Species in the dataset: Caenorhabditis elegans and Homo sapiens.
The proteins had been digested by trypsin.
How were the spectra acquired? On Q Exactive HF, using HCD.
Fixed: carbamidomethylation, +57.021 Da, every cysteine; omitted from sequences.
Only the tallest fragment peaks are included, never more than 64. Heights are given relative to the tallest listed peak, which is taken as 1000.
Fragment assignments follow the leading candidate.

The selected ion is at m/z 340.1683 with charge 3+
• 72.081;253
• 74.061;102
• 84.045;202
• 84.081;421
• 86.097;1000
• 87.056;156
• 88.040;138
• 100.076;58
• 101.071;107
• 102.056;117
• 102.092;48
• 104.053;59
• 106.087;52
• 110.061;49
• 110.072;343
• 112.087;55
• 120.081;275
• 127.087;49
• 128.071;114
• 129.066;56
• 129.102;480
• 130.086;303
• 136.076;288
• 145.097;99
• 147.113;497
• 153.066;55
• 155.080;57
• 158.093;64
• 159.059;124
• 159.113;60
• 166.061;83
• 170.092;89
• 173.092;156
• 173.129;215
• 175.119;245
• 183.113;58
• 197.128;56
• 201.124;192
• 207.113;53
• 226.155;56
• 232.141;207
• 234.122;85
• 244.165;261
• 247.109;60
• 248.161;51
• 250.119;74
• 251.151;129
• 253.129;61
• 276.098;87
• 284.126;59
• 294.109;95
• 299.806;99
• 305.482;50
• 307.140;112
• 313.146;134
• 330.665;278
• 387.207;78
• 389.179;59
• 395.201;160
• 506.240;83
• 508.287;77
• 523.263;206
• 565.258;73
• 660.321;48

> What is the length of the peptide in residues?
A total of 8 residues.

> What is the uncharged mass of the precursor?
1017.483 Da. Working: subtract the proton mass 1.00728 from the m/z, then multiply by 3.

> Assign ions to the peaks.
immonium L/I (86.097), immonium H (110.072), immonium Y (136.076), y5++ (330.665), y1 (175.119), y2 (232.141), y4 (523.263), immonium Q-NH3 (84.045), y3 (395.201), a1 (87.056), immonium Q (101.071), y4-NH3 (506.240), y6++ (387.207), y1-NH3 (158.093), immonium M (104.053), immonium R-NH3 (112.087), y5 (660.321)

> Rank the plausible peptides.
NMLHQYGR
Reliability: 0.99

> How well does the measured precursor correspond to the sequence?
With a calculated m/z of 340.1678, the error comes to +1.6 ppm.

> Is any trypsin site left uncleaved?
Zero.